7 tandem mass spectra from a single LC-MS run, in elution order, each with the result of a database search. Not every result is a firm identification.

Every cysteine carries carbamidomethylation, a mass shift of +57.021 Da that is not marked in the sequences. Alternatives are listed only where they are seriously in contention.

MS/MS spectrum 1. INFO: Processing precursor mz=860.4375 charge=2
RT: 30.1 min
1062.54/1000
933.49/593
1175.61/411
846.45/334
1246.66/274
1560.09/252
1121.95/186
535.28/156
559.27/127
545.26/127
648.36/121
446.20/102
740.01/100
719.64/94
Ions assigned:
ion	m/z
y5	535.28
y6	648.36
y9	933.49
y10	1062.54
y11	1175.61
y12	1246.66
b6	545.26
Peptide call: VSGETAIESPTIDVSSK (0.90)

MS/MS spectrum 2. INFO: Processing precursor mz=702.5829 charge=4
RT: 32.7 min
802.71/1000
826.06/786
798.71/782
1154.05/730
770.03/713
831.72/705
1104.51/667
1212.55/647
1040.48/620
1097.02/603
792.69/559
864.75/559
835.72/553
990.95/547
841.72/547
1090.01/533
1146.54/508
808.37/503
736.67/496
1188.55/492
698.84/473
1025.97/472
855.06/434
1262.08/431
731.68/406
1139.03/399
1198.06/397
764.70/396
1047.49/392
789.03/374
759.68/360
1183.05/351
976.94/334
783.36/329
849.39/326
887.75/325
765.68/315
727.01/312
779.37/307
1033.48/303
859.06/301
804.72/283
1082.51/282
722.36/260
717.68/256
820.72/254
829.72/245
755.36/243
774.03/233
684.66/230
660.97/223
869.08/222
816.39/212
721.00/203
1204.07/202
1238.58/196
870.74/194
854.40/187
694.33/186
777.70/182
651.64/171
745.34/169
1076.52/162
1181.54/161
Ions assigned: -
Peptide call: unassigned

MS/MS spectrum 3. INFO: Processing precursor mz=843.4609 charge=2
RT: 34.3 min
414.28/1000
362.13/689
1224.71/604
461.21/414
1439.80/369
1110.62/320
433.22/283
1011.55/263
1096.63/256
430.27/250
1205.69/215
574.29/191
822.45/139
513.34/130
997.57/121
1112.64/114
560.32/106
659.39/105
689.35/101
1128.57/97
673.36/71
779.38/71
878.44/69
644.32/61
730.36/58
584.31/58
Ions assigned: -
Peptide call: unassigned

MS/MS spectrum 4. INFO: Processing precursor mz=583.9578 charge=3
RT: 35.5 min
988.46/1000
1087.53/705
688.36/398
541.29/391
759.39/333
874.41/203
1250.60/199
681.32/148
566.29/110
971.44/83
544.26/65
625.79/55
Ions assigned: -
Peptide call: none found

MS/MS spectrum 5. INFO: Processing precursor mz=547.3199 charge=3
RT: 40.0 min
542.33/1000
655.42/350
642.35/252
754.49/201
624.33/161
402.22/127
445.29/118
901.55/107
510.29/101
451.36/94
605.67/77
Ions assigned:
ion	m/z
y5	542.33
y6	655.42
y7	754.49
y8	901.55
b7	642.35
b5-18	510.29
b7-18	624.33
Peptide call: ETLIAGGPFVLPLANK (0.90)

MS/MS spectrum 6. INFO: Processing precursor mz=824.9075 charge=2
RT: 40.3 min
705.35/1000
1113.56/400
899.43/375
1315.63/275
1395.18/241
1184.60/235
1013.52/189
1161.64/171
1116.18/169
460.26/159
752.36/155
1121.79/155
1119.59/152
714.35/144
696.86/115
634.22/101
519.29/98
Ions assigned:
ion	m/z
y4	460.26
y6	752.36
y7	899.43
y9	1113.56
y10	1184.60
y11	1315.63
Peptide call: GYLMATLFYEPSTR (0.90)

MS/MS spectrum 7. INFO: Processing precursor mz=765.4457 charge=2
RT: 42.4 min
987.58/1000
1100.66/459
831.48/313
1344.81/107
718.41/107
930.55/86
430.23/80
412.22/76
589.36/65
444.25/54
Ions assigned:
ion	m/z
y4	430.23
b7	930.55
b8	987.58
b9	1100.66
y4-18	412.22
Peptide call: IDRRLYIGLPDAK (0.90)

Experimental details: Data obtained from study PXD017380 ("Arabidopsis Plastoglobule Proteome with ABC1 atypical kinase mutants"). The origin of the sample is Arabidopsis thaliana. The study asks how loss of ABC1 atypical kinases changes the protein composition of chloroplast plastoglobules and thylakoids in Arabidopsis. Wild type and null mutants abc1k1, abc1k3 and abc1k6 were grown on soil, and plastoglobule and thylakoid proteins were separated on two gels (biological replicates). Each lane was cut into gel slices and analysed by label-free LC-MS/MS. Experimental condition: strain: Col-0; time: 2.5 weeks growth; medium: soil, 16 hour photoperiod. Protease used: trypsin. Instrument used: Q Exactive.